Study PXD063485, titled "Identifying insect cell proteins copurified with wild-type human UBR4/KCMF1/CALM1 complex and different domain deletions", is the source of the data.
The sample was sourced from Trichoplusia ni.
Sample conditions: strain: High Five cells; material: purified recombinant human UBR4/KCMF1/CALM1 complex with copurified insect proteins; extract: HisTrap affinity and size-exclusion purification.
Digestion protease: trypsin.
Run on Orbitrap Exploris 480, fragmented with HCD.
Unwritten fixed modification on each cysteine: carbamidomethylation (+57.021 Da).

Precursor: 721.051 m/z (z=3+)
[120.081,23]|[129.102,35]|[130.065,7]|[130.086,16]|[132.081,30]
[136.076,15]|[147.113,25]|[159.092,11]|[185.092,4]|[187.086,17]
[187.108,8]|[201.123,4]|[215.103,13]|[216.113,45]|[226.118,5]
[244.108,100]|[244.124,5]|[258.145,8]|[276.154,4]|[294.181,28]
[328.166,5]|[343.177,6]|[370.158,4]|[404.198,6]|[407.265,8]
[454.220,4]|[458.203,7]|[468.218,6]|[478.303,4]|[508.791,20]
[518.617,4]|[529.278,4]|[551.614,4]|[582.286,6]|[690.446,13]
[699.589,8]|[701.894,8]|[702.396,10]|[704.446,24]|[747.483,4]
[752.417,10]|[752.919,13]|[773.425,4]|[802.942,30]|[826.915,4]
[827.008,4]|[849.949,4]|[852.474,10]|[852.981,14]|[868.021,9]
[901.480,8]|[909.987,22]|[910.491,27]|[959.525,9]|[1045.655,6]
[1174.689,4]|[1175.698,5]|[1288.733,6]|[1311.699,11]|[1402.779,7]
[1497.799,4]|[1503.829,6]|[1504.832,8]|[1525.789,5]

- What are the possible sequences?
  GWVN[Deamidated]VTTNNENALRLAIFK (prob. 0.99)

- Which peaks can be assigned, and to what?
  120.081 [imm. F]; 129.102 [y1-18]; 130.086 [y1-17]; 147.113 [y1]; 159.092 [imm. W]; 187.108 [internal-VN[Deamidated]-28]; 201.123 [internal-VT]; 215.103 [internal-VN[Deamidated]]; 216.113 [a2]; 244.108 [b2]; 294.181 [y2]; 343.177 [b3]; 407.265 [y3]; 458.203 [b4]; 478.303 [y4]; 701.894 [y12^2]; 702.396 [y12^2 isotope]; 747.483 [y6]; 752.417 [y13^2]; 752.919 [y13^2 isotope]; 802.942 [y14^2]; 852.474 [y15^2]; 852.981 [y15^2 isotope]; 901.480 [y16-17^2]; 909.987 [y16^2]; 910.491 [y16^2 isotope]; 959.525 [y17^2]; 1045.655 [y9]; 1174.689 [y10]; 1175.698 [y10 isotope]; 1288.733 [y11]; 1402.779 [y12]; 1503.829 [y13]; 1504.832 [y13 isotope]